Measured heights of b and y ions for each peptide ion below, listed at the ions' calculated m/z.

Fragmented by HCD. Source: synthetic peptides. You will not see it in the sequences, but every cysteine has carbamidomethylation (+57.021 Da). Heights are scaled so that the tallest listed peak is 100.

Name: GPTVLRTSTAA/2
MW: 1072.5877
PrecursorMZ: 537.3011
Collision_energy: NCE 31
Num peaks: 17
155.081 30 b2
161.092 40 y2
256.129 34 b3
262.140 11 y3
355.198 12 b4
406.735 6 b8²⁺
457.259 9 b9²⁺
492.777 7 b10²⁺
508.790 10 y10²⁺
606.321 38 y6
624.383 12 b6
719.405 100 y7
812.462 20 b8
818.473 58 y8
913.510 36 b9
919.521 61 y9
984.547 14 b10

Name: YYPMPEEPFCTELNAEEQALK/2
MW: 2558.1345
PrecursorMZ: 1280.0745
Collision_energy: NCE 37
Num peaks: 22
147.113 18 y1
260.197 18 y2
327.134 100 b2
331.234 18 y3
424.187 25 b3
459.293 18 y4
555.227 3 b4
588.335 23 y5
652.280 2 b5
717.378 19 y6
788.415 27 y7
825.396 7 y14²⁺
902.458 31 y8
910.365 2 b7
1002.965 3 y17²⁺
1015.542 25 y9
1144.584 15 y10
1245.632 18 y11
1405.663 13 y12
1552.731 5 y13
1649.784 25 y14
1778.827 3 y15

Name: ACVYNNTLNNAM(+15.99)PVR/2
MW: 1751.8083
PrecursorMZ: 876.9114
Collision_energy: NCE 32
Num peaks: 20
175.119 24 y1
232.075 100 b2
274.187 2 y2
331.143 59 b3
371.240 91 y3
494.207 8 b4
518.276 21 y4
589.313 14 y5
608.250 5 b5
703.356 24 y6
722.293 4 b6
817.398 46 y7
823.340 4 b7
930.483 35 y8
1031.530 35 y9
1145.573 28 y10
1235.547 2 b11
1259.616 36 y11
1422.679 22 y12
1521.748 5 y13

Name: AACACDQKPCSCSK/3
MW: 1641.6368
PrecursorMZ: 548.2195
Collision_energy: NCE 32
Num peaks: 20
143.081 30 b2
147.113 5 y1
234.145 9 y2
303.112 22 b3
369.649 9 y6²⁺
394.175 5 y3
433.697 6 y7²⁺
481.208 10 y4
497.726 7 y8²⁺
555.239 16 y9²⁺
635.255 65 y10²⁺
641.238 5 y5
670.773 95 y11²⁺
738.291 100 y6
750.789 72 y12²⁺
786.307 13 y13²⁺
866.386 13 y7
994.444 6 y8
1109.471 8 y9
1269.502 6 y10

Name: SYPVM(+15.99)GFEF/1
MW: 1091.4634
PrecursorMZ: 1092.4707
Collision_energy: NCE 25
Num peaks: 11
251.103 1 b2
348.155 2 b3
447.224 2 b4
594.259 6 b5
646.254 15 y5
651.281 3 b6
745.323 1 y6
798.349 7 b7
842.375 100 y7
927.392 8 b8
1005.439 1 y8

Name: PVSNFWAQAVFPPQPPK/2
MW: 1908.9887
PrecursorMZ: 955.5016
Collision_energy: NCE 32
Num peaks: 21
147.113 4 y1
197.128 12 b2
244.166 14 y2
284.160 10 b3
341.218 92 y3
398.203 15 b4
545.272 18 b5
566.330 7 y5
663.382 100 y6
731.351 9 b6
802.388 9 b7
810.451 26 y7
909.519 10 y8
930.447 6 b8
980.556 16 y9
1001.484 8 b9
1100.552 8 b10
1108.615 14 y10
1179.652 22 y11
1247.621 7 b11
1365.731 11 y12

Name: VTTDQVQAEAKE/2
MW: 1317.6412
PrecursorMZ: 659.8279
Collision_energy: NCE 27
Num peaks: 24
148.060 7 y1
201.123 80 b2
276.155 45 y2
302.171 1 b3
347.193 51 y3
417.198 14 b4
451.733 7 y8²⁺
476.235 28 y4
509.246 8 y9²⁺
545.257 25 b5
547.272 57 y5
559.770 30 y10²⁺
586.301 2 b11²⁺
610.294 27 y11²⁺
644.325 19 b6
675.331 64 y6
772.384 11 b7
774.399 48 y7
902.458 28 y8
972.463 7 b9
1017.485 44 y9
1043.500 7 b10
1118.532 100 y10
1219.580 23 y11

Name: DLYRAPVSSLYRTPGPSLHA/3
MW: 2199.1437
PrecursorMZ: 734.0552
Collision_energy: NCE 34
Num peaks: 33
227.114 100 y2
229.118 12 b2
310.164 2 b5²⁺
339.682 1 y7²⁺
340.198 6 y3
358.690 3 b6²⁺
392.182 2 b3
408.224 1 b7²⁺
427.230 1 y4
451.740 1 b8²⁺
524.283 3 y5
548.283 9 b4
581.304 3 y6
619.320 7 b5
678.357 9 y7
693.362 2 y13²⁺
711.380 12 b12²⁺
716.373 2 b6
761.904 5 b13²⁺
779.405 2 y8
791.423 4 y15²⁺
815.441 4 b7
826.941 2 y16²⁺
838.941 21 b15²⁺
887.468 3 b16²⁺
902.473 3 b8
930.984 44 b17²⁺
935.506 1 y9
987.526 50 b18²⁺
989.505 6 b9
1098.569 2 y10
1102.589 3 b10
1265.652 1 b11